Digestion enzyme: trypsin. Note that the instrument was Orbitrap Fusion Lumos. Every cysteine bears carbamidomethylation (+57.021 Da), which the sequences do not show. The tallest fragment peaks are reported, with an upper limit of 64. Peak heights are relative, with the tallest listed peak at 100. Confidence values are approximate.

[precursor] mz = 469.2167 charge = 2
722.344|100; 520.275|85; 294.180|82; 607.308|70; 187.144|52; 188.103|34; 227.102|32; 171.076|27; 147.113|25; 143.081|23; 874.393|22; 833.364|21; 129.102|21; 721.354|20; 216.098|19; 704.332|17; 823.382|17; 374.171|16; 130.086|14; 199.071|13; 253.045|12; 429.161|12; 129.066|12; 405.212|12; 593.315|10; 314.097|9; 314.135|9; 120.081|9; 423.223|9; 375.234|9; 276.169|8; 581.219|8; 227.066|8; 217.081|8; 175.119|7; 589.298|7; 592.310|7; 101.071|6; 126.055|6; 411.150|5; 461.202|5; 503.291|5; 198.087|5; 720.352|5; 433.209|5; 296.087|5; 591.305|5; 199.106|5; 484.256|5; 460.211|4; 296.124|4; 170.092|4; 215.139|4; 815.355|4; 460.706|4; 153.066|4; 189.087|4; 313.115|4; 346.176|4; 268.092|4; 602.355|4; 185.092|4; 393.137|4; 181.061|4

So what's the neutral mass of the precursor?
The expression (m/z − 1.00728) × 2 evaluates to 936.419 Da.

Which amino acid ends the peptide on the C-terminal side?
Lysine [K].

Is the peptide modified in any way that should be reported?
No modification to report.

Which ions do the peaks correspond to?
120.08: immonium F, 129.10: y1-H2O, 130.09: y1-NH3, 147.11: y1, 185.09: internal-SP, 188.10: a2, 189.09: internal-TD-CO, 198.09: b2-H2O, 199.07: b2-NH3, 199.11: internal-PE-CO, 216.10: b2, 217.08: internal-TD, 227.10: internal-PE, 276.17: y2-H2O, 294.18: y2, 296.12: internal-SPE-H2O, 313.12: b3-H2O, 314.10: b3-NH3, 314.14: internal-SPE, 374.17: internal-PEF, 405.21: y3-H2O, 423.22: y3, 429.16: internal-DSPE, 460.21: prec-H2O(2+), 460.71: prec-NH3(2+), 461.20: internal-SPEF, 520.28: y4, 589.30: y5-H2O, 607.31: y5, 823.38: y7

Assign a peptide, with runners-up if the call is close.
NTDSPEFK (99%)

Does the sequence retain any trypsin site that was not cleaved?
Count: 0.